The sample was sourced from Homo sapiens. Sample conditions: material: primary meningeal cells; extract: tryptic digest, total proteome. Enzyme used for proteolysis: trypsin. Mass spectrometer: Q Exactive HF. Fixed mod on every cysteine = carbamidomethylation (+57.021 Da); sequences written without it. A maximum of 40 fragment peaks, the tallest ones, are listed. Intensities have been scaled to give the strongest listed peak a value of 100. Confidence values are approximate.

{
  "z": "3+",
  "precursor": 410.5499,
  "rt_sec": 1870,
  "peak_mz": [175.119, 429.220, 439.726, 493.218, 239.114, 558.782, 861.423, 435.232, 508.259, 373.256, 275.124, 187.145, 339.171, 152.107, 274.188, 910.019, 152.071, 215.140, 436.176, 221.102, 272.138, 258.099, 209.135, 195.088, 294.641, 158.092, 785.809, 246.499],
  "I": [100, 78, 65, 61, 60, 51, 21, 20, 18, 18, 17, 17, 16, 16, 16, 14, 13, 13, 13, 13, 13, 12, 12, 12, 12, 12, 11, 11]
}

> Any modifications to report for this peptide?
None to report.

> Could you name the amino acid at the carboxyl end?
Arginine, i.e. R.

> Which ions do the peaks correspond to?
175.119 -> y1, 435.232 -> y3, 439.726 -> y7++, 508.259 -> y8++, 339.171 -> y8+++, 558.782 -> y9++, 215.140 -> b2, 158.092 -> y1-NH3, 861.423 -> y7-NH3, 187.145 -> a2, 221.102 -> TH-H2O internal, 239.114 -> TH internal

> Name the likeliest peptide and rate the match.
  LTHTGERPYR (99%)